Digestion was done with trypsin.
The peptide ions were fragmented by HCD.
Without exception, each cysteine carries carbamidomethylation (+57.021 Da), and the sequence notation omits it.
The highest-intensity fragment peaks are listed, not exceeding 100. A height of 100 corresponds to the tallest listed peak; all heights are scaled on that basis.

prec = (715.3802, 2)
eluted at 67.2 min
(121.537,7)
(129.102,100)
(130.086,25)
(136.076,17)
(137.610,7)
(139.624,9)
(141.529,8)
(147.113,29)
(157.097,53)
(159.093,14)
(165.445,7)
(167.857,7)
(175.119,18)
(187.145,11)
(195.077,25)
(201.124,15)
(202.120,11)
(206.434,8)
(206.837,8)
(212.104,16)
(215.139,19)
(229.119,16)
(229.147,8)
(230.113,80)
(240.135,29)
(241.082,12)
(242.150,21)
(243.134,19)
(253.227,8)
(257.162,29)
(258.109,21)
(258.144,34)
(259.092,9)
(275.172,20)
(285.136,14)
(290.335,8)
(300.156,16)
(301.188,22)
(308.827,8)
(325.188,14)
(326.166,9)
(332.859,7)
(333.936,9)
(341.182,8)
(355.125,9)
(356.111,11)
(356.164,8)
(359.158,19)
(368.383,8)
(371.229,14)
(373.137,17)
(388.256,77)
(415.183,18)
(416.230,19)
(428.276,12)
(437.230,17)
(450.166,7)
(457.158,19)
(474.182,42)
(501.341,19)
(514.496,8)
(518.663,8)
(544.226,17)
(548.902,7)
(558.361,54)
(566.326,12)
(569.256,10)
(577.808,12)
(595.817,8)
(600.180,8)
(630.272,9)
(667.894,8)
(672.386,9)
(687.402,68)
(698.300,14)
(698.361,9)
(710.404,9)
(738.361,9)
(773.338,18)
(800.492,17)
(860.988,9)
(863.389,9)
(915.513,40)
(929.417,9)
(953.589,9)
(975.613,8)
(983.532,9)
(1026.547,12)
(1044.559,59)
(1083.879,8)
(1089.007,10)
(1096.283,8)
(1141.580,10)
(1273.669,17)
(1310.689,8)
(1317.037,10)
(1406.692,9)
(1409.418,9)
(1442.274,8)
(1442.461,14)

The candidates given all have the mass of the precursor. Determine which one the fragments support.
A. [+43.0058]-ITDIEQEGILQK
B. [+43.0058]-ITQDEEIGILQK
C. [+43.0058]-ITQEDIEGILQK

The answer is [+43.0058]-ITQEDIEGILQK, option C. Totals of matched b and y ions: 10 for A, 12 for B and 14 for C.

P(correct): 0.99
Ions assigned:
| m/z | ion |
|---|---|
| 129.102 | a1 |
| 130.086 | y1-17 |
| 147.113 | y1 |
| 157.097 | b1 |
| 240.135 | b2-18 |
| 257.162 | y2-18 |
| 258.144 | b2 |
| 275.172 | y2 |
| 300.156 | int(IEG) |
| 355.125 | int(QED-18) |
| 359.158 | int(TQE) |
| 371.229 | y3-17 |
| 373.137 | int(QED) |
| 388.256 | y3 |
| 415.183 | int(DIEG) |
| 474.182 | int(TQED) |
| 501.341 | y4 |
| 558.361 | y5 |
| 577.808 | y10-18^2+ |
| 630.272 | b5 |
| 687.402 | y6 |
| 800.492 | y7 |
| 915.513 | y8 |
| 929.417 | b8 |
| 1026.547 | y9-18 |
| 1044.559 | y9 |
| 1273.669 | y11 |